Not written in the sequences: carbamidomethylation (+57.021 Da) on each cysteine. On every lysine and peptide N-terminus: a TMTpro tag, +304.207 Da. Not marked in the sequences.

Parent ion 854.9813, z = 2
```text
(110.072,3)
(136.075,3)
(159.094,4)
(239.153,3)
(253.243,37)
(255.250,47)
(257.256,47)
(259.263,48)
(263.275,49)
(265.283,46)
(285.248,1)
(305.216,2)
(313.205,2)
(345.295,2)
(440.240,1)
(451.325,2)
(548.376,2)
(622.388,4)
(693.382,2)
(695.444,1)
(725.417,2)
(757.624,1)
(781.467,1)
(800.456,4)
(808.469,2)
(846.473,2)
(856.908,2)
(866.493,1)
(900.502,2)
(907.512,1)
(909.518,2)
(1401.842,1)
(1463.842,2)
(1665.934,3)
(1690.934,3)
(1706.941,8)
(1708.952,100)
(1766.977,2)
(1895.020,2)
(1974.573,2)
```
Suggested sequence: FGIWTGEYK
Probability: 90%
Mods: only the fixed ones
Monoisotopic mass: 1707.9481 Da
Mass error: -0.1 ppm
Share of listed intensity explained: 28%
Bond coverage: 4 of 8
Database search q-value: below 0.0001
Residues the ladder does not order: F1-I3, G6-Y8
Annotation: {"y1": 451.325, "y4": 800.456, "b3": 622.388, "b4": 808.469, "b5": 909.518, "y3-H2O": 725.417, "p-NH3^2": 846.473, "p": 1708.952, "immonium Y": 136.075, "immonium W": 159.094, "intact tag": 305.216}

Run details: Sample origin: Cricetulus griseus. Sample conditions: run type: fraction series; strain: CHO-K1 GS; material: cells; extract: tryptic peptides, high pH reversed-phase fraction; fraction: fraction 4. Protease used: trypsin. Instrument | timsTOF Pro.